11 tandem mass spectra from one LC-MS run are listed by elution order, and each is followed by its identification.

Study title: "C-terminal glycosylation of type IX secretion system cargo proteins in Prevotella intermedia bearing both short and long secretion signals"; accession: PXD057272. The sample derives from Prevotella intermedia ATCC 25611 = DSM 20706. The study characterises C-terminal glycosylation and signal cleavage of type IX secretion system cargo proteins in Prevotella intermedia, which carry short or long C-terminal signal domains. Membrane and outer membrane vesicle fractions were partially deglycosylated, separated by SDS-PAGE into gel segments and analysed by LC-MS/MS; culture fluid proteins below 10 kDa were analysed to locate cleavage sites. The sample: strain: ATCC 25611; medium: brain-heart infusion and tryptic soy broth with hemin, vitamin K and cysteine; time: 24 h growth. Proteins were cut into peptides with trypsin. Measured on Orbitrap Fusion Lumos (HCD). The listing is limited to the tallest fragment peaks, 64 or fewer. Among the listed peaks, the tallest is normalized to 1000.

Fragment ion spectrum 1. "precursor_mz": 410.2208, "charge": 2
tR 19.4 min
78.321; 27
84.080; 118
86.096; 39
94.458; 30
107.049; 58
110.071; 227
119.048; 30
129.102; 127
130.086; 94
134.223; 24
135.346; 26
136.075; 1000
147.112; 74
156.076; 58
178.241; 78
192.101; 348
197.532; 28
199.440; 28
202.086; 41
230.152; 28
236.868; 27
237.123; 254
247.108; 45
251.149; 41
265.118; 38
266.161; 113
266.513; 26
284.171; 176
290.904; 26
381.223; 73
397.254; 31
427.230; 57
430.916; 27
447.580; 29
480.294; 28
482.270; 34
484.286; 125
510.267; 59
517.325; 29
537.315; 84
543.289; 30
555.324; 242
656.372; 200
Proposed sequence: YTASLHK (prob. 0.99)
PTMs: none | Calculated mass: 818.4287 Da | Measured neutral mass: 818.427 Da | Order not fixed by the main ion series: none
Explained peaks:
78.321; 27 <?>
84.080; 118 <immonium K-NH3>
86.096; 39 <immonium L/I>
94.458; 30 <?>
107.049; 58 <?>
110.071; 227 <immonium H>
119.048; 30 <?>
129.102; 127 <y1-H2O+>
130.086; 94 <y1-NH3+>
134.223; 24 <?>
135.346; 26 <?>
136.075; 1000 <immonium Y>
147.112; 74 <y1+>
156.076; 58 <?>
178.241; 78 <?>
192.101; 348 <?>
197.532; 28 <?>
199.440; 28 <?>
202.086; 41 <?>
230.152; 28 <?>
236.868; 27 <?>
237.123; 254 <a2+>
247.108; 45 <b2-H2O+>
251.149; 41 <internal LH>
265.118; 38 <b2+>
266.161; 113 <y2-H2O+>
266.513; 26 <?>
284.171; 176 <y2+>
290.904; 26 <?>
381.223; 73 <?>
397.254; 31 <y3+>
427.230; 57 <?>
430.916; 27 <?>
447.580; 29 <?>
480.294; 28 <?>
482.270; 34 <?>
484.286; 125 <y4+>
510.267; 59 <?>
517.325; 29 <?>
537.315; 84 <y5-H2O+>
543.289; 30 <?>
555.324; 242 <y5+>
656.372; 200 <y6+>

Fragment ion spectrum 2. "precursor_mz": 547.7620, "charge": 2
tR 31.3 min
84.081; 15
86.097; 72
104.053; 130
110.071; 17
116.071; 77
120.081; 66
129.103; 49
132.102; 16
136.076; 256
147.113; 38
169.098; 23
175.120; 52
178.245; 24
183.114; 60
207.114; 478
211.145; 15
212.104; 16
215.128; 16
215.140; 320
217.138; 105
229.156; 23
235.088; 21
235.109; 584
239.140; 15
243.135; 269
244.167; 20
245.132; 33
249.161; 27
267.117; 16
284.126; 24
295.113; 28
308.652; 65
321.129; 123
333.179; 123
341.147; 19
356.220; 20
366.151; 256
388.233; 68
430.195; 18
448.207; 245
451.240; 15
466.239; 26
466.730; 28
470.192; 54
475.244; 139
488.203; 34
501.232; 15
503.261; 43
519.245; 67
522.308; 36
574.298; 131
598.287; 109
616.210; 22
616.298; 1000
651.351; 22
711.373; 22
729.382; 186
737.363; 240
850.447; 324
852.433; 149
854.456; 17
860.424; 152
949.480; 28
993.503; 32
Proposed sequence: AYMIPADGEK (prob. 0.99)
PTMs: none | Calculated mass: 1093.5114 Da | Measured neutral mass: 1093.509 Da | Order not fixed by the main ion series: A1-Y2, G8-E9
Explained peaks:
84.081; 15 <immonium K-NH3>
86.097; 72 <immonium L/I>
104.053; 130 <immonium M>
110.071; 17 <?>
116.071; 77 <?>
120.081; 66 <?>
129.103; 49 <y1-H2O+>
132.102; 16 <?>
136.076; 256 <immonium Y>
147.113; 38 <y1+>
169.098; 23 <internal PA>
175.120; 52 <?>
178.245; 24 <?>
183.114; 60 <?>
207.114; 478 <a2+>
211.145; 15 <internal IP>
212.104; 16 <?>
215.128; 16 <?>
215.140; 320 <?>
217.138; 105 <internal MI-CO>
229.156; 23 <?>
235.088; 21 <?>
235.109; 584 <b2+>
239.140; 15 <?>
243.135; 269 <?>
244.167; 20 <?>
245.132; 33 <internal MI>
249.161; 27 <?>
267.117; 16 <internal YM-CO>
284.126; 24 <internal PAD>
295.113; 28 <internal YM>
308.652; 65 <y6++>
321.129; 123 <?>
333.179; 123 <y3+>
341.147; 19 <internal PADG>
356.220; 20 <?>
366.151; 256 <b3+>
388.233; 68 <?>
430.195; 18 <y4-H2O+>
448.207; 245 <y4+>
451.240; 15 <?>
466.239; 26 <?>
466.730; 28 <?>
470.192; 54 <internal PADGE>
475.244; 139 <?>
488.203; 34 <?>
501.232; 15 <y5-H2O+>
503.261; 43 <?>
519.245; 67 <y5+>
522.308; 36 <?>
574.298; 131 <?>
598.287; 109 <y6-H2O+>
616.210; 22 <?>
616.298; 1000 <y6+>
651.351; 22 <?>
711.373; 22 <y7-H2O+>
729.382; 186 <y7+>
737.363; 240 <?>
850.447; 324 <?>
852.433; 149 <?>
854.456; 17 <?>
860.424; 152 <y8+>
949.480; 28 <?>
993.503; 32 <?>

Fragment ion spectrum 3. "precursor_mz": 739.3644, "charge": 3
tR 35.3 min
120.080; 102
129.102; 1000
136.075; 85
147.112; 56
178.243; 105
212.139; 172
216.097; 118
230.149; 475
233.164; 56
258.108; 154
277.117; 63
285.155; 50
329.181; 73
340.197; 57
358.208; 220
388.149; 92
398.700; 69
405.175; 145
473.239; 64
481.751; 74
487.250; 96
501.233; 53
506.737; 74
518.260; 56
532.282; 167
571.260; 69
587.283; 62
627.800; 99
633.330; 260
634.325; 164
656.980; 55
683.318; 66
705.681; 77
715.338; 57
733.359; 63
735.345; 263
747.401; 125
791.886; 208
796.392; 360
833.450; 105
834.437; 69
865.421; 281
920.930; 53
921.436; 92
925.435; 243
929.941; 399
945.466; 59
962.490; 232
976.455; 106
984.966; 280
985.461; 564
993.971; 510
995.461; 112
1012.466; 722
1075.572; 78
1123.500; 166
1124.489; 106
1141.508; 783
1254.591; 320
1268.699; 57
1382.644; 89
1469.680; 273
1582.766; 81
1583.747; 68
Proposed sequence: TKQEFLSQIESEYTNRDK (prob. 0.99)
PTMs: none | Calculated mass: 2215.0757 Da | Measured neutral mass: 2215.071 Da | Order not fixed by the main ion series: N15-D17
Explained peaks:
120.080; 102 <immonium F>
129.102; 1000 <y1-H2O+>
136.075; 85 <immonium Y>
147.112; 56 <y1+>
178.243; 105 <?>
212.139; 172 <b2-H2O+>
216.097; 118 <internal SQ>
230.149; 475 <b2+>
233.164; 56 <?>
258.108; 154 <internal QE>
277.117; 63 <internal EF>
285.155; 50 <?>
329.181; 73 <internal LSQ>
340.197; 57 <b3-H2O+>
358.208; 220 <b3+>
388.149; 92 <?>
398.700; 69 <y6++>
405.175; 145 <internal QEF>
473.239; 64 <b8-NH3++>
481.751; 74 <b8++>
487.250; 96 <b4+>
501.233; 53 <?>
506.737; 74 <y8++>
518.260; 56 <internal QEFL>
532.282; 167 <y4+>
571.260; 69 <y9++>
587.283; 62 <?>
627.800; 99 <y10++>
633.330; 260 <y5+>
634.325; 164 <?>
656.980; 55 <?>
683.318; 66 <y11-NH3++>
705.681; 77 <y17+++>
715.338; 57 <?>
733.359; 63 <p-H2O+++>
735.345; 263 <y12++>
747.401; 125 <b6+>
791.886; 208 <y13++>
796.392; 360 <y6+>
833.450; 105 <?>
834.437; 69 <b7+>
865.421; 281 <y14++>
920.930; 53 <y15-H2O++>
921.436; 92 <y15-NH3++>
925.435; 243 <y7+>
929.941; 399 <y15++>
945.466; 59 <b8-NH3+>
962.490; 232 <b8+>
976.455; 106 <?>
984.966; 280 <y16-H2O++>
985.461; 564 <y16-NH3++>
993.971; 510 <y16++>
995.461; 112 <?>
1012.466; 722 <y8+>
1075.572; 78 <b9+>
1123.500; 166 <y9-H2O+>
1124.489; 106 <y9-NH3+>
1141.508; 783 <y9+>
1254.591; 320 <y10+>
1268.699; 57 <?>
1382.644; 89 <y11+>
1469.680; 273 <y12+>
1582.766; 81 <y13+>
1583.747; 68 <b13+>

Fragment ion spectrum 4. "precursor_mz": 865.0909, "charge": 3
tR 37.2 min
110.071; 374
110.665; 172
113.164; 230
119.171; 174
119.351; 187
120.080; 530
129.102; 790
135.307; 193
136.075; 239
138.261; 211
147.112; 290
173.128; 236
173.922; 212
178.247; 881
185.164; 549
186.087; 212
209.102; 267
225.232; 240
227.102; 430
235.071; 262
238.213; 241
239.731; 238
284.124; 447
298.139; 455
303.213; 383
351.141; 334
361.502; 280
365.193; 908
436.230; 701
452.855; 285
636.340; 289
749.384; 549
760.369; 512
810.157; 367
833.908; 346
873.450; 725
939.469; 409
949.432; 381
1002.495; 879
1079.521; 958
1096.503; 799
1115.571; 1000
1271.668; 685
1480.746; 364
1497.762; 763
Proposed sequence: LNHAPEATDFPEGVIELNNNDRK (prob. 0.99)
PTMs: none | Calculated mass: 2592.2568 Da | Measured neutral mass: 2592.251 Da | Order not fixed by the main ion series: L1-H3, P5-D9, P11-E12, G13-V14, N18-D21
Explained peaks:
110.071; 374 <immonium H>
110.665; 172 <?>
113.164; 230 <?>
119.171; 174 <?>
119.351; 187 <?>
120.080; 530 <immonium F>
129.102; 790 <y1-H2O+>
135.307; 193 <?>
136.075; 239 <?>
138.261; 211 <?>
147.112; 290 <y1+>
173.128; 236 <?>
173.922; 212 <?>
178.247; 881 <?>
185.164; 549 <?>
186.087; 212 <?>
209.102; 267 <internal HA>
225.232; 240 <?>
227.102; 430 <internal PE>
235.071; 262 <?>
238.213; 241 <?>
239.731; 238 <?>
284.124; 447 <internal PEG>
298.139; 455 <internal APE>
303.213; 383 <y2+>
351.141; 334 <?>
361.502; 280 <?>
365.193; 908 <b3+>
436.230; 701 <b4+>
452.855; 285 <?>
636.340; 289 <y11++>
749.384; 549 <y13++>
760.369; 512 <y6+>
810.157; 367 <?>
833.908; 346 <?>
873.450; 725 <y7+>
939.469; 409 <?>
949.432; 381 <b9+>
1002.495; 879 <y8+>
1079.521; 958 <y19++>
1096.503; 799 <b10+>
1115.571; 1000 <y9+>
1271.668; 685 <y11+>
1480.746; 364 <y13-NH3+>
1497.762; 763 <y13+>

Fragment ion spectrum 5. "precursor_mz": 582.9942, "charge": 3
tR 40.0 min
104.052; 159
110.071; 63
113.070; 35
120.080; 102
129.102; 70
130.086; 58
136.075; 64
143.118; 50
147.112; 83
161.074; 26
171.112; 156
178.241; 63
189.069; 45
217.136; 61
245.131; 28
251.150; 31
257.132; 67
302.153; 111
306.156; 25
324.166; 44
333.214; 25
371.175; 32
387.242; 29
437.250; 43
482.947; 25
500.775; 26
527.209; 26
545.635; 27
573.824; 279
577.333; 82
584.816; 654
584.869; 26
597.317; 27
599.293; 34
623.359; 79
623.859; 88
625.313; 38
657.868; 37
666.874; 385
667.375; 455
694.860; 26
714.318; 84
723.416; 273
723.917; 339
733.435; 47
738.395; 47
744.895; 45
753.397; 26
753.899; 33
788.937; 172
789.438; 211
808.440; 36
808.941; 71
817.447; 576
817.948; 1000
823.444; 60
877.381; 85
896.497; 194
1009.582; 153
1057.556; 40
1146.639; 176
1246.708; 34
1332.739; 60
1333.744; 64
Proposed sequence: IGMISVHLYRPFSVK (prob. 0.99)
PTMs: none | Calculated mass: 1745.9651 Da | Measured neutral mass: 1745.961 Da | Order not fixed by the main ion series: P11-F12, S13-V14
Explained peaks:
104.052; 159 <immonium M>
110.071; 63 <immonium H>
113.070; 35 <?>
120.080; 102 <immonium F>
129.102; 70 <y1-H2O+>
130.086; 58 <y1-NH3+>
136.075; 64 <immonium Y>
143.118; 50 <a2+>
147.112; 83 <y1+>
161.074; 26 <internal GM-CO>
171.112; 156 <b2+>
178.241; 63 <?>
189.069; 45 <internal GM>
217.136; 61 <internal MI-CO>
245.131; 28 <internal MI>
251.150; 31 <internal HL>
257.132; 67 <?>
302.153; 111 <b3+>
306.156; 25 <internal SVH-H2O>
324.166; 44 <internal SVH>
333.214; 25 <y3+>
371.175; 32 <?>
387.242; 29 <?>
437.250; 43 <internal ISVH>
482.947; 25 <?>
500.775; 26 <?>
527.209; 26 <?>
545.635; 27 <?>
573.824; 279 <y9++>
577.333; 82 <y5+>
584.816; 654 <?>
584.869; 26 <?>
597.317; 27 <?>
599.293; 34 <?>
623.359; 79 <y10++>
623.859; 88 <y10++ isotope>
625.313; 38 <?>
657.868; 37 <y11-H2O++>
666.874; 385 <y11++>
667.375; 455 <y11++ isotope>
694.860; 26 <?>
714.318; 84 <?>
723.416; 273 <y12++>
723.917; 339 <y12++ isotope>
733.435; 47 <y6+>
738.395; 47 <b7+>
744.895; 45 <?>
753.397; 26 <?>
753.899; 33 <?>
788.937; 172 <y13++>
789.438; 211 <y13++ isotope>
808.440; 36 <y14-H2O++>
808.941; 71 <y14-NH3++>
817.447; 576 <y14++>
817.948; 1000 <y14++ isotope>
823.444; 60 <?>
877.381; 85 <?>
896.497; 194 <y7+>
1009.582; 153 <y8+>
1057.556; 40 <?>
1146.639; 176 <y9+>
1246.708; 34 <?>
1332.739; 60 <y11+>
1333.744; 64 <y11+ isotope>

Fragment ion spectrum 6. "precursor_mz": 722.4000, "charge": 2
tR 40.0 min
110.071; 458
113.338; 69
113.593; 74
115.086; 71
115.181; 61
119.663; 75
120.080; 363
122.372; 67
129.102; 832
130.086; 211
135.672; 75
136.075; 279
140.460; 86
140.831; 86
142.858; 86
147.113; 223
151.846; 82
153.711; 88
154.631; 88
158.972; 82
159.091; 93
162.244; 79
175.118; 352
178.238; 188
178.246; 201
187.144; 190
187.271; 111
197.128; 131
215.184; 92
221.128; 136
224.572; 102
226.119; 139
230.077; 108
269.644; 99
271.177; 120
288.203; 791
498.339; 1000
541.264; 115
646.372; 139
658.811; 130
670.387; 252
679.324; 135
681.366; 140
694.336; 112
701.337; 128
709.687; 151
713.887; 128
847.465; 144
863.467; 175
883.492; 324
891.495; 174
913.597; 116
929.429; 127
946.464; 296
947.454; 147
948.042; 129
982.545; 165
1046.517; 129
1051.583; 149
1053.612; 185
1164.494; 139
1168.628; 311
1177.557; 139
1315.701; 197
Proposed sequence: KFDGINVGDPILR (prob. 0.99)
PTMs: none | Calculated mass: 1442.7882 Da | Measured neutral mass: 1442.785 Da | Order not fixed by the main ion series: G4-I5, N6-V7, G8-D9, P10-I11
Explained peaks:
110.071; 458 <?>
113.338; 69 <?>
113.593; 74 <?>
115.086; 71 <?>
115.181; 61 <?>
119.663; 75 <?>
120.080; 363 <immonium F>
122.372; 67 <?>
129.102; 832 <?>
130.086; 211 <?>
135.672; 75 <?>
136.075; 279 <?>
140.460; 86 <?>
140.831; 86 <?>
142.858; 86 <?>
147.113; 223 <?>
151.846; 82 <?>
153.711; 88 <?>
154.631; 88 <?>
158.972; 82 <?>
159.091; 93 <?>
162.244; 79 <?>
175.118; 352 <y1+>
178.238; 188 <?>
178.246; 201 <?>
187.144; 190 <?>
187.271; 111 <?>
197.128; 131 <?>
215.184; 92 <?>
221.128; 136 <?>
224.572; 102 <?>
226.119; 139 <?>
230.077; 108 <?>
269.644; 99 <?>
271.177; 120 <y2-NH3+>
288.203; 791 <y2+>
498.339; 1000 <y4+>
541.264; 115 <?>
646.372; 139 <?>
658.811; 130 <?>
670.387; 252 <y6+>
679.324; 135 <?>
681.366; 140 <?>
694.336; 112 <?>
701.337; 128 <?>
709.687; 151 <?>
713.887; 128 <p-NH3++>
847.465; 144 <?>
863.467; 175 <?>
883.492; 324 <y8+>
891.495; 174 <?>
913.597; 116 <?>
929.429; 127 <b9-NH3+>
946.464; 296 <b9+>
947.454; 147 <?>
948.042; 129 <?>
982.545; 165 <?>
1046.517; 129 <?>
1051.583; 149 <?>
1053.612; 185 <y10+>
1164.494; 139 <?>
1168.628; 311 <y11+>
1177.557; 139 <?>
1315.701; 197 <y12+>

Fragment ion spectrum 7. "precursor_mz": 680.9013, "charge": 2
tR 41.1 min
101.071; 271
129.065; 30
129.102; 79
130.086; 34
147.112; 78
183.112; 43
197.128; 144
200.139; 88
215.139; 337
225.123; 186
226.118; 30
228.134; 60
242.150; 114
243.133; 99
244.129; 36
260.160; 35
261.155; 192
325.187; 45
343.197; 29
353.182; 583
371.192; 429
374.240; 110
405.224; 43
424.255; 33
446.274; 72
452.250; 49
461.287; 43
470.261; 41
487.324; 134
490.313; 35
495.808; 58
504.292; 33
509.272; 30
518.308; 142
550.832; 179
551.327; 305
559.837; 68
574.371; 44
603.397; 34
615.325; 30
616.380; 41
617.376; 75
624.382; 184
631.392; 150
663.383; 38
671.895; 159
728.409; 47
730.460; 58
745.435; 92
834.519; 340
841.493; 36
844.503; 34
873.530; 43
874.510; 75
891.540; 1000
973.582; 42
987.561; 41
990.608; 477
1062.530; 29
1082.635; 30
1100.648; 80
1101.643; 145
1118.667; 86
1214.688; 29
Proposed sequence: ELQVGPLHLLNK (prob. 0.99)
PTMs: none | Calculated mass: 1359.7874 Da | Measured neutral mass: 1359.788 Da | Order not fixed by the main ion series: P6-L7
Explained peaks:
101.071; 271 <immonium Q>
129.065; 30 <?>
129.102; 79 <y1-H2O+>
130.086; 34 <y1-NH3+>
147.112; 78 <y1+>
183.112; 43 <?>
197.128; 144 <?>
200.139; 88 <internal QV-CO>
215.139; 337 <a2+>
225.123; 186 <b2-H2O+>
226.118; 30 <?>
228.134; 60 <internal QV>
242.150; 114 <internal LQ>
243.133; 99 <b2+>
244.129; 36 <y2-NH3+>
260.160; 35 <?>
261.155; 192 <y2+>
325.187; 45 <?>
343.197; 29 <a3+>
353.182; 583 <b3-H2O+>
371.192; 429 <b3+>
374.240; 110 <y3+>
405.224; 43 <internal GPLH>
424.255; 33 <?>
446.274; 72 <y8++>
452.250; 49 <b4-H2O+>
461.287; 43 <internal PLHL>
470.261; 41 <b4+>
487.324; 134 <y4+>
490.313; 35 <?>
495.808; 58 <y9++>
504.292; 33 <?>
509.272; 30 <b5-H2O+>
518.308; 142 <?>
550.832; 179 <b10++>
551.327; 305 <y10-NH3++>
559.837; 68 <y10++>
574.371; 44 <internal PLHLL>
603.397; 34 <?>
615.325; 30 <?>
616.380; 41 <y11++>
617.376; 75 <?>
624.382; 184 <y5+>
631.392; 150 <?>
663.383; 38 <?>
671.895; 159 <p-H2O++>
728.409; 47 <?>
730.460; 58 <?>
745.435; 92 <?>
834.519; 340 <y7+>
841.493; 36 <?>
844.503; 34 <?>
873.530; 43 <?>
874.510; 75 <y8-NH3+>
891.540; 1000 <y8+>
973.582; 42 <y9-NH3+>
987.561; 41 <b9+>
990.608; 477 <y9+>
1062.530; 29 <?>
1082.635; 30 <b10-H2O+>
1100.648; 80 <b10+>
1101.643; 145 <y10-NH3+>
1118.667; 86 <y10+>
1214.688; 29 <b11+>

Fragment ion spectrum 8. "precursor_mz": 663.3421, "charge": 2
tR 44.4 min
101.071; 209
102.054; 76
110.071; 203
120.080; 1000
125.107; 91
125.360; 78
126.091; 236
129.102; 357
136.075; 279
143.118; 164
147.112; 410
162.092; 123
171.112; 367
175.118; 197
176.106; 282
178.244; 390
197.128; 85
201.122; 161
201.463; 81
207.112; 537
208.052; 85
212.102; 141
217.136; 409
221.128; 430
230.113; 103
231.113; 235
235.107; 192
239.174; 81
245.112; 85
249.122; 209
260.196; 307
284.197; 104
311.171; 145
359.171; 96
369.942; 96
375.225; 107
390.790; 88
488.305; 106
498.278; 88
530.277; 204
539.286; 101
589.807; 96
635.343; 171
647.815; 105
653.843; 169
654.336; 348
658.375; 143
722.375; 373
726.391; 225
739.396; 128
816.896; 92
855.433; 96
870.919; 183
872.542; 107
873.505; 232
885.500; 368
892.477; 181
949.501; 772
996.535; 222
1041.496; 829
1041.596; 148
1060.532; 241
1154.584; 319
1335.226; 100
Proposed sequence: FTQGGLSM[Oxidation]LDIK (prob. 0.99)
PTMs: oxidation on M8 | Calculated mass: 1324.6697 Da | Measured neutral mass: 1324.670 Da | Order not fixed by the main ion series: G5-L6
Explained peaks:
101.071; 209 <immonium Q>
102.054; 76 <?>
110.071; 203 <?>
120.080; 1000 <immonium F>
125.107; 91 <?>
125.360; 78 <?>
126.091; 236 <?>
129.102; 357 <y1-H2O+>
136.075; 279 <?>
143.118; 164 <?>
147.112; 410 <y1+>
162.092; 123 <?>
171.112; 367 <?>
175.118; 197 <?>
176.106; 282 <?>
178.244; 390 <?>
197.128; 85 <?>
201.122; 161 <?>
201.463; 81 <?>
207.112; 537 <?>
208.052; 85 <?>
212.102; 141 <?>
217.136; 409 <?>
221.128; 430 <a2+>
230.113; 103 <?>
231.113; 235 <b2-H2O+>
235.107; 192 <?>
239.174; 81 <?>
245.112; 85 <?>
249.122; 209 <b2+>
260.196; 307 <y2+>
284.197; 104 <?>
311.171; 145 <?>
359.171; 96 <b3-H2O+>
369.942; 96 <?>
375.225; 107 <y3+>
390.790; 88 <?>
488.305; 106 <y4+>
498.278; 88 <?>
530.277; 204 <y10-H2O++>
539.286; 101 <y10++>
589.807; 96 <y11++>
635.343; 171 <y5+>
647.815; 105 <?>
653.843; 169 <?>
654.336; 348 <p-H2O++>
658.375; 143 <y6-CH4SO+>
722.375; 373 <y6+>
726.391; 225 <?>
739.396; 128 <?>
816.896; 92 <?>
855.433; 96 <?>
870.919; 183 <?>
872.542; 107 <?>
873.505; 232 <?>
885.500; 368 <y9-CH4SO+>
892.477; 181 <y8+>
949.501; 772 <y9+>
996.535; 222 <?>
1041.496; 829 <?>
1041.596; 148 <?>
1060.532; 241 <y10-NH3+>
1154.584; 319 <?>
1335.226; 100 <?>

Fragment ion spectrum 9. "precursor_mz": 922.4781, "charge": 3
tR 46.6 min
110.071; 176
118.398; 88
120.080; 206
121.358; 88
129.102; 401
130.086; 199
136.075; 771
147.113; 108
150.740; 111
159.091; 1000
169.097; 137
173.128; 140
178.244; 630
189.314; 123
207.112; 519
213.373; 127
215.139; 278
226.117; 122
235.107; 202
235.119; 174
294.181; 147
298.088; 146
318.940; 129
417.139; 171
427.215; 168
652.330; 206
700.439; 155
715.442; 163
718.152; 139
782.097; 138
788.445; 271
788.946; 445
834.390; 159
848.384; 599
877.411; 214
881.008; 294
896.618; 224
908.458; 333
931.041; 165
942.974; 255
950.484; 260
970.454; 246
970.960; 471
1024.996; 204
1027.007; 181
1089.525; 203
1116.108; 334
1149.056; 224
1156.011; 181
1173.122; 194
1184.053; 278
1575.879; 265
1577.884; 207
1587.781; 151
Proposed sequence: AYWDDGAQVLAPHDKGIIDQVNLVK (prob. 0.90)
PTMs: none | Calculated mass: 2764.4184 Da | Measured neutral mass: 2764.412 Da | Order not fixed by the main ion series: A1-Y2, D4-A11, P12-K15, G16-D19, Q20-V24
Explained peaks:
110.071; 176 <immonium H>
118.398; 88 <?>
120.080; 206 <?>
121.358; 88 <?>
129.102; 401 <y1-H2O+>
130.086; 199 <y1-NH3+>
136.075; 771 <immonium Y>
147.113; 108 <y1+>
150.740; 111 <?>
159.091; 1000 <immonium W>
169.097; 137 <?>
173.128; 140 <?>
178.244; 630 <?>
189.314; 123 <?>
207.112; 519 <a2+>
213.373; 127 <?>
215.139; 278 <?>
226.117; 122 <?>
235.107; 202 <b2+>
235.119; 174 <?>
294.181; 147 <?>
298.088; 146 <?>
318.940; 129 <?>
417.139; 171 <internal WDD>
427.215; 168 <?>
652.330; 206 <?>
700.439; 155 <y6+>
715.442; 163 <?>
718.152; 139 <?>
782.097; 138 <?>
788.445; 271 <y14++>
788.946; 445 <y14++ isotope>
834.390; 159 <b15++>
848.384; 599 <?>
877.411; 214 <?>
881.008; 294 <?>
896.618; 224 <?>
908.458; 333 <?>
931.041; 165 <?>
942.974; 255 <?>
950.484; 260 <?>
970.454; 246 <?>
970.960; 471 <?>
1024.996; 204 <b19-NH3++>
1027.007; 181 <?>
1089.525; 203 <?>
1116.108; 334 <?>
1149.056; 224 <?>
1156.011; 181 <?>
1173.122; 194 <y22++>
1184.053; 278 <?>
1575.879; 265 <y14+>
1577.884; 207 <?>
1587.781; 151 <?>

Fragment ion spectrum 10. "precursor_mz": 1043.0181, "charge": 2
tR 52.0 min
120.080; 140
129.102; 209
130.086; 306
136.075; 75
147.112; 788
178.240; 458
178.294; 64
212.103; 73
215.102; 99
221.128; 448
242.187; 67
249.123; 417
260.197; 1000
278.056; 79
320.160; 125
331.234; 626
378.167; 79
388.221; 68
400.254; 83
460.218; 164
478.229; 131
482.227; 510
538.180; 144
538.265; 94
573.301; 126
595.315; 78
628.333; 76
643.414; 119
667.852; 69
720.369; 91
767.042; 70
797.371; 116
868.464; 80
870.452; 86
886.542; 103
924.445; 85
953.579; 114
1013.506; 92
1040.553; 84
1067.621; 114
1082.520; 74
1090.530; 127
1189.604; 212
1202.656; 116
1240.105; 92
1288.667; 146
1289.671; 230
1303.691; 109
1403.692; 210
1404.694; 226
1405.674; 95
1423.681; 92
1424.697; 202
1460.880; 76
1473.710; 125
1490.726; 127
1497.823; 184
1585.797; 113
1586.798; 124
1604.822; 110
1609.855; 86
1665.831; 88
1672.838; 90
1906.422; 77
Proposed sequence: FDEGYVATGC[Carbamidomethyl]VATAAAQILK (prob. 0.90)
PTMs: carbamidomethylation on C10 | Calculated mass: 2084.0248 Da | Protein: Peptidase (CTI18_03820, A0A2G8IAG0) | Measured neutral mass: 2084.022 Da | Order not fixed by the main ion series: F1-A7, G9-V11, A12-A14, A15-I18
Explained peaks:
120.080; 140 <immonium F>
129.102; 209 <y1-H2O+>
130.086; 306 <y1-NH3+>
136.075; 75 <immonium Y>
147.112; 788 <y1+>
178.240; 458 <?>
178.294; 64 <?>
212.103; 73 <?>
215.102; 99 <?>
221.128; 448 <?>
242.187; 67 <y2-H2O+>
249.123; 417 <?>
260.197; 1000 <y2+>
278.056; 79 <?>
320.160; 125 <internal GYV>
331.234; 626 <?>
378.167; 79 <?>
388.221; 68 <?>
400.254; 83 <?>
460.218; 164 <?>
478.229; 131 <?>
482.227; 510 <?>
538.180; 144 <?>
538.265; 94 <?>
573.301; 126 <?>
595.315; 78 <?>
628.333; 76 <?>
643.414; 119 <y6+>
667.852; 69 <?>
720.369; 91 <?>
767.042; 70 <?>
797.371; 116 <?>
868.464; 80 <?>
870.452; 86 <?>
886.542; 103 <y9+>
924.445; 85 <?>
953.579; 114 <?>
1013.506; 92 <?>
1040.553; 84 <?>
1067.621; 114 <?>
1082.520; 74 <?>
1090.530; 127 <?>
1189.604; 212 <?>
1202.656; 116 <y12+>
1240.105; 92 <?>
1288.667; 146 <?>
1289.671; 230 <?>
1303.691; 109 <y13+>
1403.692; 210 <?>
1404.694; 226 <?>
1405.674; 95 <?>
1423.681; 92 <?>
1424.697; 202 <?>
1460.880; 76 <?>
1473.710; 125 <?>
1490.726; 127 <?>
1497.823; 184 <?>
1585.797; 113 <?>
1586.798; 124 <?>
1604.822; 110 <?>
1609.855; 86 <?>
1665.831; 88 <?>
1672.838; 90 <?>
1906.422; 77 <?>

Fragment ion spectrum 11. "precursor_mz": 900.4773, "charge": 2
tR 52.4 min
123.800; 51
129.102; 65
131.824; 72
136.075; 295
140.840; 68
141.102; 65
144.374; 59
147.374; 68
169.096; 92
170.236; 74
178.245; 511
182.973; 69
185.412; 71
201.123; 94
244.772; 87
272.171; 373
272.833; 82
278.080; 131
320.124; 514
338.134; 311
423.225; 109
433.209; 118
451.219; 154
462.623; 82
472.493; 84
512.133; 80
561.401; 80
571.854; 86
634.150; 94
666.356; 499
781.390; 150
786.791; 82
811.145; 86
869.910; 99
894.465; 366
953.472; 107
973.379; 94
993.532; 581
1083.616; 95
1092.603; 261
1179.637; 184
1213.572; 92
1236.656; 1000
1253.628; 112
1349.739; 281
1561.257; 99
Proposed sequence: SSYLLGSVVIDGYTIGR (prob. 0.99)
PTMs: none | Calculated mass: 1798.9465 Da | Measured neutral mass: 1798.940 Da | Order not fixed by the main ion series: S1-Y3, G12-R17
Explained peaks:
123.800; 51 <?>
129.102; 65 <?>
131.824; 72 <?>
136.075; 295 <immonium Y>
140.840; 68 <?>
141.102; 65 <?>
144.374; 59 <?>
147.374; 68 <?>
169.096; 92 <?>
170.236; 74 <?>
178.245; 511 <?>
182.973; 69 <?>
185.412; 71 <?>
201.123; 94 <?>
244.772; 87 <?>
272.171; 373 <?>
272.833; 82 <?>
278.080; 131 <?>
320.124; 514 <b3-H2O+>
338.134; 311 <b3+>
423.225; 109 <a4+>
433.209; 118 <b4-H2O+>
451.219; 154 <b4+>
462.623; 82 <?>
472.493; 84 <?>
512.133; 80 <?>
561.401; 80 <?>
571.854; 86 <?>
634.150; 94 <?>
666.356; 499 <y6+>
781.390; 150 <y7+>
786.791; 82 <?>
811.145; 86 <?>
869.910; 99 <?>
894.465; 366 <y8+>
953.472; 107 <?>
973.379; 94 <?>
993.532; 581 <y9+>
1083.616; 95 <?>
1092.603; 261 <y10+>
1179.637; 184 <y11+>
1213.572; 92 <?>
1236.656; 1000 <y12+>
1253.628; 112 <?>
1349.739; 281 <y13+>
1561.257; 99 <?>